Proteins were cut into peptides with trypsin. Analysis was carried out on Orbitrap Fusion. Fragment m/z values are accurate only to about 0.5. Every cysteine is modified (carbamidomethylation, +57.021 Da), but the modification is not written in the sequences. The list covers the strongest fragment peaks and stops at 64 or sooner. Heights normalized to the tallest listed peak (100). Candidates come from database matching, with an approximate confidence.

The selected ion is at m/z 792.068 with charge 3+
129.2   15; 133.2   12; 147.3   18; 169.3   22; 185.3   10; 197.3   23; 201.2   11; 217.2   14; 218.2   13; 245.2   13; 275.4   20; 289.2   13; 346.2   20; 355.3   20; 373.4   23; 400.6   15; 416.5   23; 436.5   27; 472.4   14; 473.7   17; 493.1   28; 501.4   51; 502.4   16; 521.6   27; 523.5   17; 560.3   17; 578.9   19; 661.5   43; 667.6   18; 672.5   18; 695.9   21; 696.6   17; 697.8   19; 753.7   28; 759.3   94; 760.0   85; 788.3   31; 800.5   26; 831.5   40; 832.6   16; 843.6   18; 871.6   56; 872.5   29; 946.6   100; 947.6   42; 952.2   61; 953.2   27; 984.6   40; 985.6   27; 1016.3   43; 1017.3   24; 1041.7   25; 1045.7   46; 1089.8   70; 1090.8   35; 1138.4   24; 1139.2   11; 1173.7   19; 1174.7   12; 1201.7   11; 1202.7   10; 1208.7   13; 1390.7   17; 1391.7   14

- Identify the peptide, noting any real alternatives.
  * VPFQSLQALGCQVDAVCPEKK [secure, 99%]

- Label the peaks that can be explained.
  {"147.3": "y1", "275.4": "y2", "501.4": "y4", "661.5": "y5", "831.5": "y7", "416.5": "y7++", "946.6": "y8", "1045.7": "y9", "523.5": "y9++", "1173.7": "y10", "667.6": "y11++", "1390.7": "y12", "695.9": "y12++", "788.3": "y14++", "952.2": "y17++", "1016.3": "y18++", "1089.8": "y19++", "1138.4": "y20++", "759.3": "y20+++", "197.3": "b2", "472.4": "b4", "672.5": "b6", "800.5": "b7", "871.6": "b8", "436.5": "b8++", "984.6": "b9", "1041.7": "b10", "521.6": "b10++", "1201.7": "b11", "129.2": "y1-H2O", "169.3": "a2", "843.6": "a8 or y15-NH3++", "502.4": "y4 iso1", "832.6": "y7 iso1", "872.5": "b8 iso1", "947.6": "y8 iso1", "985.6": "b9 iso1", "1174.7": "y10 iso1", "1202.7": "b11 iso1", "1391.7": "y12 iso1"}